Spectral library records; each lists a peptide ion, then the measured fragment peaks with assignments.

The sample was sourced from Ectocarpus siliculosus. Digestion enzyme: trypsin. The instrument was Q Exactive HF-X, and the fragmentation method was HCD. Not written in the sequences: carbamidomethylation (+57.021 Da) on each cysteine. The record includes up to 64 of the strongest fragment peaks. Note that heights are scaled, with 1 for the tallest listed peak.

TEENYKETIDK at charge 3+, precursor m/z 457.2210
```
101.071, 0.12
102.055, 0.19 immonium E
110.072, 0.16
120.081, 0.10
129.103, 1.00 y1-H2O+
130.065, 0.07
130.087, 0.33 y1-NH3+
136.076, 0.26 immonium Y
140.071, 0.14
143.118, 0.11
147.113, 0.55 y1+
157.134, 0.12
159.077, 0.07
167.082, 0.06
168.065, 0.15
169.097, 0.08
171.114, 0.09
175.119, 0.23
185.092, 0.20
185.129, 0.06
203.103, 0.62 a2+
213.087, 0.13 b2-H2O+
215.203, 0.10
226.083, 0.07 int. EN-H2O
226.118, 0.07
231.098, 0.29 b2+
241.082, 0.07 int. EE-H2O
244.094, 0.09 int. EN
244.129, 0.07 y2-H2O+
250.120, 0.06
259.093, 0.06 int. EE
262.140, 0.38 y2+
286.119, 0.09
314.113, 0.06
355.124, 0.07
375.227, 0.08 y3+
402.205, 0.08
410.717, 0.19
411.213, 0.28
417.212, 0.07
419.723, 0.57
425.724, 0.11
434.729, 0.19
448.737, 0.10 y7++
476.273, 0.14 y4+
479.721, 0.13
505.763, 0.11 y8++
517.223, 0.08
529.257, 0.06
561.278, 0.31 y9-H2O++
564.772, 0.06
570.284, 0.21 y9++
581.224, 0.09
587.300, 0.11 y5-H2O+
600.294, 0.17
605.314, 0.21 y5+
606.327, 0.07
625.801, 0.26 y10-H2O++
631.351, 0.07
634.804, 0.19 y10++
687.402, 0.06
733.411, 0.14 y6+
759.400, 0.07
896.470, 0.07 y7+
```
Confidence: 99%

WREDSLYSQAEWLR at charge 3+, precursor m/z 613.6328
```
129.103, 0.21
130.066, 0.08
136.076, 0.93 immonium Y
143.095, 0.11
143.118, 0.26
147.113, 0.12
159.093, 0.12 immonium W
171.113, 0.36
173.129, 0.15
175.087, 0.15
175.119, 0.47 y1+
183.149, 0.08
185.165, 0.10
199.181, 0.10
201.124, 0.30
202.108, 0.37
203.102, 0.10
216.099, 0.12
225.158, 0.07
227.177, 0.07
229.118, 0.16
244.167, 0.07
270.182, 0.19
284.187, 0.11
284.683, 0.14
314.207, 0.20
344.145, 0.20
472.229, 0.16 b3+
474.284, 0.20 y3+
485.288, 0.11
500.284, 0.08
501.287, 0.09
514.248, 0.10
515.256, 0.11
580.325, 0.07
587.258, 0.11 b4+
596.307, 0.08
597.336, 0.73
598.339, 1.00
603.325, 0.26 y4+
632.337, 0.12
660.334, 0.12
674.379, 0.40
703.374, 0.32
710.423, 0.10
711.423, 0.22
759.377, 0.16 a6+
785.396, 0.10 y6-NH3+
787.374, 0.50 b6+
802.437, 0.42
803.426, 0.07
820.001, 0.13
825.446, 0.08
826.453, 0.24
827.452, 0.30
889.453, 0.30 y7+
915.526, 0.23
922.443, 0.07 a7+
943.453, 0.15
950.435, 0.17 b7+
955.493, 0.23
956.495, 0.49
1052.518, 0.08 y8+
1055.566, 0.10
```
Confidence: 99%

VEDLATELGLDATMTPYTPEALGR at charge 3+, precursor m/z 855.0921
```
201.123, 0.09 a2+
225.123, 0.04 int. EL-H2O
229.118, 0.11 b2+
232.140, 0.04 y2+
233.097, 0.03 int. TM
233.130, 0.08 int. PY-CO
243.133, 0.05 int. EL
261.123, 0.09 int. PY
270.108, 0.04
282.181, 0.20
284.174, 0.03
286.143, 0.03
300.155, 0.04 int. DLA
321.681, 0.04 y6++
344.145, 0.17 b3+
356.219, 0.05
362.170, 0.08 int. TPY
367.273, 0.05
395.268, 0.04
399.226, 0.04 int. LGLD
416.263, 0.05 y4+
457.228, 0.04 b4+
485.263, 0.03
493.259, 0.06 y9-H2O++
502.265, 0.12 y9++
528.265, 0.07 b5+
552.788, 0.05 y10++
597.341, 0.04
611.303, 0.05 b6-H2O+
629.313, 0.06 b6+
642.357, 0.34 y6+
682.340, 0.05
700.356, 0.05
740.347, 0.06 b7-H2O+
743.405, 0.17 y7+
758.357, 0.06 b7+
845.973, 0.06
853.436, 0.04 b8-H2O+
871.439, 0.06 b8+
906.468, 0.12 y8+
910.451, 0.04 b9-H2O+
928.462, 0.07 b9+
940.532, 0.05
1003.520, 1.00 y9+
1011.568, 0.05
1041.536, 0.04
1060.542, 0.04
1062.555, 0.04
1104.566, 0.24 y10+
1112.619, 0.04
1113.624, 0.05
1217.586, 0.03
1225.631, 0.04
1226.651, 0.05
1227.647, 0.07
1235.608, 0.09 y11+
1296.681, 0.03
1310.640, 0.04 b13-H2O+
1313.691, 0.10
1314.690, 0.19
1336.664, 0.04 y12+
1426.772, 0.04
1427.770, 0.06
1512.700, 0.04
```
Confidence: 99%

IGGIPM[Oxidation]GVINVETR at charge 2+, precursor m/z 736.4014
```
102.056, 0.06 immonium E
110.072, 0.06
115.087, 0.04
120.081, 0.19
123.117, 0.15
129.103, 0.17
136.076, 0.16
143.095, 0.04
143.118, 0.21 a2+
147.113, 0.08
153.103, 0.05 b2-H2O+
165.102, 0.04
166.160, 0.05
171.113, 0.11 b2+
173.129, 0.10
175.120, 0.13 y1+
181.097, 0.07
187.145, 0.07
200.140, 0.10 a3+
201.124, 0.16
202.108, 0.22
215.139, 0.09
216.122, 0.04
226.119, 0.07
228.135, 0.49 b3+
242.151, 0.05
243.134, 0.10
245.096, 0.16 int. PM[Oxidation]
246.156, 0.04
261.144, 0.05
276.135, 0.32
276.168, 0.12 y2+
284.188, 0.08
284.683, 0.07
285.184, 0.09
313.224, 0.52 a4+
341.219, 0.06 b4+
348.192, 0.07
365.220, 0.07
371.194, 0.05
372.178, 0.07
373.192, 0.04
388.233, 0.04
389.217, 0.08
401.185, 0.08 int. PM[Oxidation]GV
405.212, 0.04 y3+
476.251, 0.11
485.287, 0.07
519.247, 0.07
534.297, 0.19 y10-CH4SO++
557.300, 0.05
566.296, 1.00 y10++
567.281, 0.04
571.323, 0.06
618.321, 0.09 y5+
673.363, 0.05
731.405, 0.13 y6+
744.399, 0.05
775.407, 0.05
887.495, 0.19 y8+
970.536, 0.05 y9-CH4SO+
1034.536, 0.05 y9+
1067.586, 0.33 b11+
1131.585, 0.36 y10+
```
Confidence: 99%

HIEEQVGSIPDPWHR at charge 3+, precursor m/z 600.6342
```
129.102, 0.20
130.087, 0.03
136.076, 0.09
147.113, 0.05
158.092, 0.03 y1-NH3+
169.133, 0.07
173.129, 0.06 int. SI-CO
175.119, 0.15 y1+
183.149, 0.03
185.092, 0.09 int. PD-CO
185.165, 0.03
186.124, 0.03
197.128, 0.07
201.124, 0.05 int. SI
202.107, 0.08
204.134, 0.04
213.087, 0.13 int. PD
215.139, 0.03 int. IE-CO
223.155, 0.07 a2+
226.119, 0.04
243.133, 0.04 int. IE
244.166, 0.03
251.150, 0.09 b2+
298.159, 0.15 y4++
312.179, 0.04 y2+
319.151, 0.07 b5++
362.183, 0.03 b3-H2O+
368.685, 0.06 b6++
380.193, 0.04 b3+
397.196, 0.06 b7++
404.198, 0.20 y6++
440.711, 0.03 b8++
455.276, 0.04
485.288, 0.03
498.252, 0.04 y3+
509.232, 0.07 b4+
526.259, 0.04
526.321, 0.03
576.337, 0.08
578.283, 0.03 y4-NH3+
583.333, 0.05
595.310, 1.00 y4+
608.335, 0.06
637.293, 0.31 b5+
640.859, 0.11
672.853, 0.07
688.391, 0.03
697.399, 0.08
704.411, 0.03
710.334, 0.05 y5+
711.443, 0.05
729.398, 0.05
736.361, 0.11 b6+
762.921, 0.05
790.367, 0.03 y6-NH3+
793.383, 0.10 b7+
795.416, 0.04
807.389, 0.49 y6+
844.370, 0.03
852.418, 0.03 a8+
862.405, 0.24 b8-H2O+
880.415, 0.17 b8+
975.489, 0.03 b9-H2O+
1064.525, 0.05 y9+
```
Confidence: 99%